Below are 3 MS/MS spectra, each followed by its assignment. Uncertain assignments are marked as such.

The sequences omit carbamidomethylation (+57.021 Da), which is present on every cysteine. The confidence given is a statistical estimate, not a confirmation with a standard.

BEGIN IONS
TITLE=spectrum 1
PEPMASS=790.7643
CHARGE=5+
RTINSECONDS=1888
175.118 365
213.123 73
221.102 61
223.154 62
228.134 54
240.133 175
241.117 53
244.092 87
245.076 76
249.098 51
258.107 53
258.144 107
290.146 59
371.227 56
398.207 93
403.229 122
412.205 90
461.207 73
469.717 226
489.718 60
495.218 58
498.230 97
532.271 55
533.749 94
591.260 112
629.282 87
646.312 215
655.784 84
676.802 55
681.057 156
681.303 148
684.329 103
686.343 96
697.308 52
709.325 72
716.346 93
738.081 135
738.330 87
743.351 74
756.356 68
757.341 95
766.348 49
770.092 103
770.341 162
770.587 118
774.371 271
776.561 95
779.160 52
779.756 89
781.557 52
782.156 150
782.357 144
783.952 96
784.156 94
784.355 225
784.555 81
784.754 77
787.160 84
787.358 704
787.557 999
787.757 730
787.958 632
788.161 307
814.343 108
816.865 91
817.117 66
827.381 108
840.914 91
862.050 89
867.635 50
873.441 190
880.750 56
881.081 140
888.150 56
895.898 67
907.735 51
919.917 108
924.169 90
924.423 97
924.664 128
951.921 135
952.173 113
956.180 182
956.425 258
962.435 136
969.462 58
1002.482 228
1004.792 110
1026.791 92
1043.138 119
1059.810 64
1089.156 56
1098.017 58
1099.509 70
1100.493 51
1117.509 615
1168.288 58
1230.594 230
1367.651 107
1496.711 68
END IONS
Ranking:
1. KELNSNHDGADETSEKEQQEAIEHIDEVQNEIDR (99%)
Bond coverage: 24 of 33
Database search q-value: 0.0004
Observed mass: 3948.785 Da
Identified fragments: y1 175.118; internal LN 228.134; b2-H2O 240.133; b2-NH3 241.117; internal NE 244.092; internal DE 245.076; internal EQ 258.107; b2 258.144; y2 290.146; b3 371.227; y3 403.229; b7^2 412.205; b8-NH3^2 461.207; b8^2 469.717; b9-NH3^2 489.718; internal EHID 495.218; b9^2 498.230; y4 532.271; b10^2 533.749; b11^2 591.260; y5-NH3 629.282; y5 646.312; b12^2 655.784; y11^2 684.329; b6 686.343; b13-H2O^2 697.308; y6-H2O 756.356; y6 774.371; p-H2O^5 787.160; p-NH3^5 787.358; p-NH3^5 13C 787.557; p-NH3^5 13C2 787.757; p-NH3^5 13C3 787.958; b15^2 814.343; y14^2 840.914; y7 873.441; y22^3 880.750; y22^3 13C 881.081; y16^2 969.462; y8 1002.482; y26^3 1004.792; y27^3 1043.138; y18^2 1098.017; y9-H2O 1099.509; y9-NH3 1100.493; y9 1117.509; y10 1230.594; y11 1367.651

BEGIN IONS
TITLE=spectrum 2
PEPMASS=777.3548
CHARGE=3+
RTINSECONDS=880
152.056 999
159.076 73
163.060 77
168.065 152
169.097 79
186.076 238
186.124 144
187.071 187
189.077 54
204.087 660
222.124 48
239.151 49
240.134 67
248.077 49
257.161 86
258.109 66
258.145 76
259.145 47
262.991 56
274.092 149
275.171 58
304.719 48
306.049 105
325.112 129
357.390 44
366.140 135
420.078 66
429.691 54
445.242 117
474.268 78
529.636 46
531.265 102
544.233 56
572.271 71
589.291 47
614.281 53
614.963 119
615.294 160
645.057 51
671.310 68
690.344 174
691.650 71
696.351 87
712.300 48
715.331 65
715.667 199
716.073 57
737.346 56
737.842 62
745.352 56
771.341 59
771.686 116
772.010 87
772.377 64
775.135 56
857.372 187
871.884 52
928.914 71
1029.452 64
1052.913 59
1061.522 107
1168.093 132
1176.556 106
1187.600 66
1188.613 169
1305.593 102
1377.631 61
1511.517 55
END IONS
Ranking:
1. ADAGKDANNPAEDGDAKTDQAQK (99%)
Bond coverage: 11 of 22
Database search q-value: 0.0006
Observed mass: 2329.043 Da
Identified fragments: a2 159.076; b2 187.071; y2-H2O 257.161; b3 258.109; y2-NH3 258.145; y2 275.171; y8^2 445.242; y4 474.268; y10^2 531.265; y5-NH3 572.271; y5 589.291; y6 690.344; y20^3 691.650; y21^3 715.331; y14^2 737.346; y14^2 13C 737.842; p-NH3^3 771.686; b9 857.372; y10 1061.522; y11 1176.556; y12 1305.593

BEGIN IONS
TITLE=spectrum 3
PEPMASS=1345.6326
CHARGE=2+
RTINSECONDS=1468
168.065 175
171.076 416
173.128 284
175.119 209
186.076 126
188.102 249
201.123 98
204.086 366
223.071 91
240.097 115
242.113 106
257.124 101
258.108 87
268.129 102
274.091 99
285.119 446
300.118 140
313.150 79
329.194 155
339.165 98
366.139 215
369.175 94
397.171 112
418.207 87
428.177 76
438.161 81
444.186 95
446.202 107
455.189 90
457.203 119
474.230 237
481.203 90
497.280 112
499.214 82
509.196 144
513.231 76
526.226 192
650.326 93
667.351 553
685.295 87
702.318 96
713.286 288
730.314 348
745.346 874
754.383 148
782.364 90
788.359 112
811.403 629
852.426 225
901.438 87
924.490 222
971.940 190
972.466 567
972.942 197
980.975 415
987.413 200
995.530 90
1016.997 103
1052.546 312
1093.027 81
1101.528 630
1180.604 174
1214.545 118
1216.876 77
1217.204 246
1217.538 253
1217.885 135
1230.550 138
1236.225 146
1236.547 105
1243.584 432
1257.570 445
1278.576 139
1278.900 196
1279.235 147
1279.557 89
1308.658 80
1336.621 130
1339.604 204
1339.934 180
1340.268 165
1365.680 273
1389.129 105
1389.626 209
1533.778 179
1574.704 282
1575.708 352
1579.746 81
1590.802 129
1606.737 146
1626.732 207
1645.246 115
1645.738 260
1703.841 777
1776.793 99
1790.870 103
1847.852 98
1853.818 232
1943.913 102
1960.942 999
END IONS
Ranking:
1. PLM[Oxidation]RRDQMEGSPNSSESFEHIAR (35%)
Observed mass: 2689.251 Da
Identified fragments: y1 175.119; b21-NH3^2 1214.545; b10 1230.550; p-H2O^2 1336.621

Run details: The peptides come from proteins digested with trypsin. Fragmentation was done with HCD.